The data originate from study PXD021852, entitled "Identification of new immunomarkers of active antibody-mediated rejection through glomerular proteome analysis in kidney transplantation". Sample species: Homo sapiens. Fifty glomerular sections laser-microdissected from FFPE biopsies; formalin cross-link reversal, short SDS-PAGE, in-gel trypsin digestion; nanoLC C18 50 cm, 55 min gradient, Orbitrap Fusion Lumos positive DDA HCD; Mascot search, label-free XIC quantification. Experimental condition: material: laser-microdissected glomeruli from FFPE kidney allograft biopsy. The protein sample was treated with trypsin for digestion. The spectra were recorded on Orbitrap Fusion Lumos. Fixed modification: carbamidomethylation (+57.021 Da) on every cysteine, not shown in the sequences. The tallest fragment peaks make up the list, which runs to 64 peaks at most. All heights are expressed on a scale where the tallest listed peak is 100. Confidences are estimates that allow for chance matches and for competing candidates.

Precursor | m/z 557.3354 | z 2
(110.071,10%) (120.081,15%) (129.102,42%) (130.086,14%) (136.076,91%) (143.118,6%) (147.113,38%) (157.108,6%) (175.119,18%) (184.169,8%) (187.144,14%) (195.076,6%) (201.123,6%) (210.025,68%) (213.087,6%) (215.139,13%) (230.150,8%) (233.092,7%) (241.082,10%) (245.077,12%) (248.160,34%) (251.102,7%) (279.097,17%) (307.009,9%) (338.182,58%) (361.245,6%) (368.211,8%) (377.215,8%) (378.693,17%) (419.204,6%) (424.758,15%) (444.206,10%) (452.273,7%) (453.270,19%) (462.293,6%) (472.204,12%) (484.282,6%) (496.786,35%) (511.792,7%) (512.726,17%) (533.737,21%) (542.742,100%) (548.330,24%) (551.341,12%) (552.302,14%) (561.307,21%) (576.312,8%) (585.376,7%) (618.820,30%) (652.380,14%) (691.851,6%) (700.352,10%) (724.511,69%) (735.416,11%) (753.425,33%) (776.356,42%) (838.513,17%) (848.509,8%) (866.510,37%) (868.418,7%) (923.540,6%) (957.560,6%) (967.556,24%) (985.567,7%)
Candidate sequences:
#1 RPELGVTLTK	almost certain, 99%
Modified residues: none | Cleavages seen: 5 of 9 | Measured neutral mass: 1112.656 Da
Marked peaks:
y_1-H2O: 129.102
y_1-NH3: 130.086
y_1: 147.113
y_2-H2O: 230.150
y_2: 248.160
y_3: 361.245
b_7-H2O²⁺: 368.211
b_7²⁺: 377.215
b_8-H2O²⁺: 424.758
y_4: 462.293
b_9²⁺: 484.282
precursor-H2O²⁺: 548.330
b_6: 652.380
b_7-H2O: 735.416
b_7: 753.425
a_8: 838.513
b_8: 866.510
y_9: 957.560
b_9: 967.556